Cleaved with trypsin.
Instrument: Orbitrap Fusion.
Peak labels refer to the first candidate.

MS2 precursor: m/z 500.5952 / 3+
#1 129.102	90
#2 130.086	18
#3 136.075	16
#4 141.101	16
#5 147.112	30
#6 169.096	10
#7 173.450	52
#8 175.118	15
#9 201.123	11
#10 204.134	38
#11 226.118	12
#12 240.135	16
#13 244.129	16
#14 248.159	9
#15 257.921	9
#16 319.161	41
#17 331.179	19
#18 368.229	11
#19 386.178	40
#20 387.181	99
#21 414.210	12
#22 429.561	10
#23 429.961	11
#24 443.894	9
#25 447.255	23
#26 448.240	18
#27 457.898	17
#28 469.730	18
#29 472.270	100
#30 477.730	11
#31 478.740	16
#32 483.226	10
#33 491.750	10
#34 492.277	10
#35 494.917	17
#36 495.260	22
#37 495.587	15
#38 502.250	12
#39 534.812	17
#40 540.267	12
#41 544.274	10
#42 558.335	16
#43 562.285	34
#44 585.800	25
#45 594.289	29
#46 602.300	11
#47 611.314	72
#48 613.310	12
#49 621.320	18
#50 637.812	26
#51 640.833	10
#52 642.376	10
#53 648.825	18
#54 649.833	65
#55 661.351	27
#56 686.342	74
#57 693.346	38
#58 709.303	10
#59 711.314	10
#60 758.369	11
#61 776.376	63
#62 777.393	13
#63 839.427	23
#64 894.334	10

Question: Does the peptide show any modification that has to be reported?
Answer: Yes. On the peptide: deamidation on N12.

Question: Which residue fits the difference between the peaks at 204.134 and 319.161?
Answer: The residue matching the gap of 115.027 is asparagine (N) with deamidation, residue mass 115.027.

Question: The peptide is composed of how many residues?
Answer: Number of residues: 14.

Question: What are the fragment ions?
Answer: 147.11 [y1] | 204.13 [y2] | 319.16 [y3] | 447.26 [y4] | 562.29 [y5] | 661.35 [y6] | 331.18 [y6^2+] | 776.38 [y7] | 502.25 [y9^2+] | 602.30 [y11^2+] | 637.81 [y12^2+] | 686.34 [y13^2+] | 457.90 [y13^3+] | 368.23 [b4] | 611.31 [b6] | 839.43 [b8] | 648.83 [b12^2+] | 129.10 [y1-18] | 130.09 [y1-17] | 544.27 [y5-18] | 758.37 [y7-18] | 240.14 [b5-18^2+] | 594.29 [b6-17] | 494.92 [precursor-17^3+]

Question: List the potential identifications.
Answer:
* KPAAENIDVDKN(+0.98)GK, very strong